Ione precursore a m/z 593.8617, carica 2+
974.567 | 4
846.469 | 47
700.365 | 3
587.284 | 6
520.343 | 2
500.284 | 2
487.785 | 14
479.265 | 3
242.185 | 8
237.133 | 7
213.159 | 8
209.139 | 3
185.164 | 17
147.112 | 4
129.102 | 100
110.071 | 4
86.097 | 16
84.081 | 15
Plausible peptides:
  VLKPGGDFLIK: fairly confident, 90%
Modifications: none
Chemical formula: C57H95N13O14
Precursor error: -2.8 ppm
Bond coverage: 4 of 10
Protein: Ribosomal RNA large subunit methyltransferase E (rlmE, Q88DV0)
Residues: 152-162
Organism: Pseudomonas putida
Neutral mass: 1185.709 Da
Marked peaks: 129.102: y1-H2O, 846.469: y8, 185.164: a2, 86.097: Imm-L/I, 84.081: Imm-K-NH3, 487.785: y9^2, 242.185: y2-H2O, 213.159: b2, 587.284: int(PGGDFL), 147.112: y1, 974.567: y9, 520.343: y4

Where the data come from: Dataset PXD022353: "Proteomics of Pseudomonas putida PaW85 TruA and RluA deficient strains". Organism(s): Pseudomonas putida KT2440. Sample conditions: strain: PaW85 (KT2440 isogenic); material: whole cells; genotype: rluA deletion; medium: M9 glucose + casamino acids; time: mid-log phase. Digested with trypsin. Note that the instrument was LTQ Orbitrap XL.